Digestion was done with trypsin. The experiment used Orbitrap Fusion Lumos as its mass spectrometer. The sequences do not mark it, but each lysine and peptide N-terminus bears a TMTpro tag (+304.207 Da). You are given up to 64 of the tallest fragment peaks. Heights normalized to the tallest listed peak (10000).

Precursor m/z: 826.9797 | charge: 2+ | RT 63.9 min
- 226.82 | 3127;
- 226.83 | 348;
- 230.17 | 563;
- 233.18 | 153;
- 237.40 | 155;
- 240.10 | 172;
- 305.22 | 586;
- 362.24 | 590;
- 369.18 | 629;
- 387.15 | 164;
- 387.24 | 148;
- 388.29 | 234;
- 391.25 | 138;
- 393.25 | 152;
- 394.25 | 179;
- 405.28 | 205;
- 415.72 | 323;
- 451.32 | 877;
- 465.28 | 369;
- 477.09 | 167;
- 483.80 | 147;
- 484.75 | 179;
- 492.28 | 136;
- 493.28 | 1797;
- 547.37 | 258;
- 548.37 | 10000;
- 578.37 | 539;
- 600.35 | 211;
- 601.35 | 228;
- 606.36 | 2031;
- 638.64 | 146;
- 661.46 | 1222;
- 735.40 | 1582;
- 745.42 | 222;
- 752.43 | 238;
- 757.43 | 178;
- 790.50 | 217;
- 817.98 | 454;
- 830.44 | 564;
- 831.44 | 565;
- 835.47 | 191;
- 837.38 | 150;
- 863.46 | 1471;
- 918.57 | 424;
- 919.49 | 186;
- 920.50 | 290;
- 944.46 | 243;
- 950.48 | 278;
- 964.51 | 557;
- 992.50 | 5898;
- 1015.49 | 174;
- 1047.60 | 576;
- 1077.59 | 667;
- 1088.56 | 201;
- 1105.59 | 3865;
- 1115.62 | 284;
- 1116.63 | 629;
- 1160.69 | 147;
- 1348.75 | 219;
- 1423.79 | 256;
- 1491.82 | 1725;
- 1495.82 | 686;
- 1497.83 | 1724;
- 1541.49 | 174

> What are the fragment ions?
m/z 451.32: y_1
m/z 548.37: y_2
m/z 661.46: y_3
m/z 790.50: y_4
m/z 918.57: y_5
m/z 1047.60: y_6
m/z 1160.69: y_7
m/z 362.24: b_1
m/z 493.28: b_2
m/z 606.36: b_3
m/z 735.40: b_4
m/z 863.46: b_5
m/z 992.50: b_6
m/z 1105.59: b_7
m/z 387.24: y_4-NH3^2
m/z 1088.56: b_7-NH3
m/z 465.28: a_2
m/z 578.37: a_3
m/z 835.47: a_5
m/z 964.51: a_6
m/z 1077.59: a_7
m/z 817.98: parent-H2O^2
m/z 387.15: internal EQE
m/z 305.22: cleaved tag

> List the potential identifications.
GMIEQEIPK (99%)

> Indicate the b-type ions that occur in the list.
b1, b2, b3, b4, b5, b6 and b7.

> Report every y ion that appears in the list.
y1, y2, y3, y4, y5, y6 and y7.

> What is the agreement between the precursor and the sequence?
The error is -1.0 ppm relative to the theoretical m/z of 826.9805.

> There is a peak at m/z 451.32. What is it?
Identity of m/z 451.32: y_1 - the last residue (K), charge 1+.